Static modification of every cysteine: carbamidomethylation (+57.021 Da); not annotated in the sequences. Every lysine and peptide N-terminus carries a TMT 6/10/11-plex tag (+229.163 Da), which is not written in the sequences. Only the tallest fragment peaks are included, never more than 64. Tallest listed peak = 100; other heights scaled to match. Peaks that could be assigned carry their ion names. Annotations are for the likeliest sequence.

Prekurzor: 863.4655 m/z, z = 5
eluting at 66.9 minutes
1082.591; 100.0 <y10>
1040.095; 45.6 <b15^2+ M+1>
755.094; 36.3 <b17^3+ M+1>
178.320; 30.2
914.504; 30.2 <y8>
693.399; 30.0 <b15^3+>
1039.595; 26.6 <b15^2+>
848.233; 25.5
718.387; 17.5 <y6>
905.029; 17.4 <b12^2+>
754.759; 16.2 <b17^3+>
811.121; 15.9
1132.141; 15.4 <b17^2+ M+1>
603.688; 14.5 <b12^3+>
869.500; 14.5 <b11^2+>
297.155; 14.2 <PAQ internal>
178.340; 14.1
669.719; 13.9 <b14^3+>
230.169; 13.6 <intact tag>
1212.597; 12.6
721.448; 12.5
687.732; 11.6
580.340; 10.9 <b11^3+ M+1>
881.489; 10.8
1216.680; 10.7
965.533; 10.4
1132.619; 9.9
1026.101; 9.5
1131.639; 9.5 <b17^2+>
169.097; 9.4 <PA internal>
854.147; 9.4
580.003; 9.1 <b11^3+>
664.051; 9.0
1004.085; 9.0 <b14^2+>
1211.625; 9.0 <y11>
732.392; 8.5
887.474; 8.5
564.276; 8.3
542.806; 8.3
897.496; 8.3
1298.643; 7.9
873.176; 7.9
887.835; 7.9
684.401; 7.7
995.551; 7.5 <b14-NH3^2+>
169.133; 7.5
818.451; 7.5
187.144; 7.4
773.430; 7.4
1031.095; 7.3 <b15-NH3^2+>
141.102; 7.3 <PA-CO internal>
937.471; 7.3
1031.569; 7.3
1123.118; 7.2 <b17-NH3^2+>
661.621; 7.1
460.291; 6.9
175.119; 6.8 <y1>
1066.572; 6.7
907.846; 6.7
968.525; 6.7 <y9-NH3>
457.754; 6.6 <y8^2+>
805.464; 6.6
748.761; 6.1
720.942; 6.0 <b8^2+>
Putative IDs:
#1 RVEIQMPKPAEAPTAPSPAQTLENSEPAPVSQLQSR - 0.90
Modifications: only the fixed ones
Matched intensity: 60%
Cleavages seen: 11 of 35
Species: Homo sapiens

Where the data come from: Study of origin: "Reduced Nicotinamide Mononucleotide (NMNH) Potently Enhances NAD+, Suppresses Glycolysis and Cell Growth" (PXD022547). This sample is of Homo sapiens origin. Experimental condition: material: cultured cells. Proteins were digested with trypsin. How were the spectra acquired? On Orbitrap Fusion Lumos, using HCD.